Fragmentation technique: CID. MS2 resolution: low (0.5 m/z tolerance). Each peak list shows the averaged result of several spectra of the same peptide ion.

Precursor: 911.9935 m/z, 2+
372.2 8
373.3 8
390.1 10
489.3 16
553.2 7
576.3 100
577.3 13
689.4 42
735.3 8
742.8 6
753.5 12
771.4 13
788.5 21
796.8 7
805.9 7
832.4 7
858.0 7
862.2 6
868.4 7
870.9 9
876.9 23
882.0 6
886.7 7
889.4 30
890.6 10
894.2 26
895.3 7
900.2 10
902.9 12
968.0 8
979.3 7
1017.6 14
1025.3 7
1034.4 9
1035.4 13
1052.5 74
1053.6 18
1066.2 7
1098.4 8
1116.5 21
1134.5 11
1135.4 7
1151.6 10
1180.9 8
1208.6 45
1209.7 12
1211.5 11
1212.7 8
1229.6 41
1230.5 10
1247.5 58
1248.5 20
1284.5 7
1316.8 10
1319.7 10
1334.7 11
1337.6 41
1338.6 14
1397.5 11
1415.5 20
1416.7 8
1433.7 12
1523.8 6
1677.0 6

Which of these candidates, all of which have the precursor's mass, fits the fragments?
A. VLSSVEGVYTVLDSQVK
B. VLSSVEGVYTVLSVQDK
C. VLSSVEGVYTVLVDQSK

The answer is B, VLSSVEGVYTVLSVQDK.

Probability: 99%
Peak identities: 372.2 -> y3-H2O, 390.1 -> y3, 489.3 -> y4, 576.3 -> y5, 577.3 -> y5 13C, 689.4 -> y6, 753.5 -> b8-H2O or y14-H2O 2+, 771.4 -> b8, 788.5 -> y7, 805.9 -> y15 2+, 889.4 -> y8, 890.6 -> y8 13C, 902.9 -> prec-H2O 2+, 1017.6 -> b10-H2O, 1034.4 -> y9-H2O, 1035.4 -> b10, 1052.5 -> y9, 1053.6 -> y9 13C, 1116.5 -> b11-H2O, 1134.5 -> b11, 1135.4 -> b11 13C, 1151.6 -> y10, 1208.6 -> y11, 1209.7 -> y11 13C, 1229.6 -> b12-H2O, 1230.5 -> b12-H2O 13C, 1247.5 -> b12, 1248.5 -> b12 13C, 1316.8 -> b13-H2O, 1319.7 -> y12-H2O, 1334.7 -> b13, 1337.6 -> y12, 1338.6 -> y12 13C, 1433.7 -> b14, 1523.8 -> y14, 1677.0 -> b16